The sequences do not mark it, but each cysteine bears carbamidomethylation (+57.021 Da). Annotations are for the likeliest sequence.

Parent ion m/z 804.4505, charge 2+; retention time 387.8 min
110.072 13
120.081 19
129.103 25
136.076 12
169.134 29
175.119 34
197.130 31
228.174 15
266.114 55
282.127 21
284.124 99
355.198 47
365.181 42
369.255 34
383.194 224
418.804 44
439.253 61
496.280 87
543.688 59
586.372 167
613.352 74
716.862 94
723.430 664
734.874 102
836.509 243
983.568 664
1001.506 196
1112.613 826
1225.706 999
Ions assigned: {"175.119": "y1+", "586.372": "y5+", "723.430": "y6+", "836.509": "y7+", "983.568": "y8+", "1112.613": "y9+", "1225.706": "y10+", "613.352": "y10++", "284.124": "b3+", "383.194": "b4+", "496.280": "b5+", "266.114": "b3-H2O+", "365.181": "b4-H2O+", "355.198": "a4+", "169.134": "int PV-CO", "197.130": "int PV", "439.253": "int PVLE", "110.072": "imm H", "120.081": "imm F"}
Leading candidate: [Formyl]-ASPVLEFLHALVQR [toss-up, 45%] / AS[Formyl]PVLEFLHALVQR [toss-up, 40%] / other [long shot, 15%]
Source protein: Eukaryotic translation initiation factor 3 subunit L (BN1205_020700, B9PFX5)
Position in protein: 244-257
Taxon: Toxoplasma gondii

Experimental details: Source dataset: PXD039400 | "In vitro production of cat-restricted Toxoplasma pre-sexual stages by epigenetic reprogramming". Species listed for the study: Homo sapiens and Toxoplasma gondii RH. Conditions of this sample: strain: RH AP2XII-1 mAID / AP2XI-2 mAID; material: infected human foreskin fibroblast cells; genotype: AP2XII-1 and AP2XI-2 conditional double knockdown (auxin-inducible degron); treatment: indole-3-acetic acid (AP2 depletion); time: 48 h; medium: DMEM with 10% fetal bovine serum. Protease for the digest: trypsin. Instrument of acquisition: Q Exactive HF.